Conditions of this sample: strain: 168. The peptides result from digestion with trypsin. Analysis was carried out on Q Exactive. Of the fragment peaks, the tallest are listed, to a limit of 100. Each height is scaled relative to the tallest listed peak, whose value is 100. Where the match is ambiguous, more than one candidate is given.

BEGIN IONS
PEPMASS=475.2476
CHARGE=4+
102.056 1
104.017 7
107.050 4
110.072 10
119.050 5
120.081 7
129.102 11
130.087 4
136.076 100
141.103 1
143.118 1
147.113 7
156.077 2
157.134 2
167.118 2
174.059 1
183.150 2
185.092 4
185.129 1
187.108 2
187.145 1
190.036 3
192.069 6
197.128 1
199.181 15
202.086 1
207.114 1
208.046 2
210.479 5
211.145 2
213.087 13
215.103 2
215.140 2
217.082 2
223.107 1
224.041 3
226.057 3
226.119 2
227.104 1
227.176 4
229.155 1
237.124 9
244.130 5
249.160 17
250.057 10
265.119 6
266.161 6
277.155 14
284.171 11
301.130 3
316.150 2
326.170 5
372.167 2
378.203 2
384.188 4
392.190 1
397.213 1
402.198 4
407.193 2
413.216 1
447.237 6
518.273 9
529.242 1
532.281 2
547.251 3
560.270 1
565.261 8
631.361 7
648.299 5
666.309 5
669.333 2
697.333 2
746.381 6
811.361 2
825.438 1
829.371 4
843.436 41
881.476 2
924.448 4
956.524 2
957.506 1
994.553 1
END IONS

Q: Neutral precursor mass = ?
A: 1896.961 Da, i.e. (m/z − 1.00728) × 4.

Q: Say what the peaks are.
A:
y1: 147.113
y2: 284.171
y3: 447.237
y4: 518.273
y5: 631.361
y6: 746.381
y7: 843.436
y8: 956.524
b2: 244.130
b4: 402.198
b5: 565.261
b6: 666.309
b7: 829.371
y1-H2O: 129.102
y1-NH3: 130.087
y2-H2O: 266.161
y7-H2O^2: 413.216
b2-H2O: 226.119
b2-NH3: 227.104
b4-H2O: 384.188
b5-H2O: 547.251
b6-H2O: 648.299
b7-H2O: 811.361
b8-H2O: 924.448
int(IA-CO): 157.134
int(LP-CO): 183.150
int(PD-CO): 185.092
int(IA): 185.129
int(LL-CO): 199.181
int(LP): 211.145
int(PD): 213.087
int(LL): 227.176
int(TY-CO): 237.124
int(YL-CO): 249.160
int(TY): 265.119
int(YL): 277.155
int(YH): 301.130
int(LPD): 326.170
int(AYH): 372.167
int(TYL): 378.203
int(PDIAY): 560.270
int(PDIAYH): 697.333
immonium H: 110.072
immonium Y: 136.076

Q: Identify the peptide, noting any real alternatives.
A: KDGTYTYLLPDIAYHK (0.99)

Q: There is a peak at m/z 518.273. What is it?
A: Peak m/z 518.273 -> y4: the last 4 residues (AYHK), charge 1+.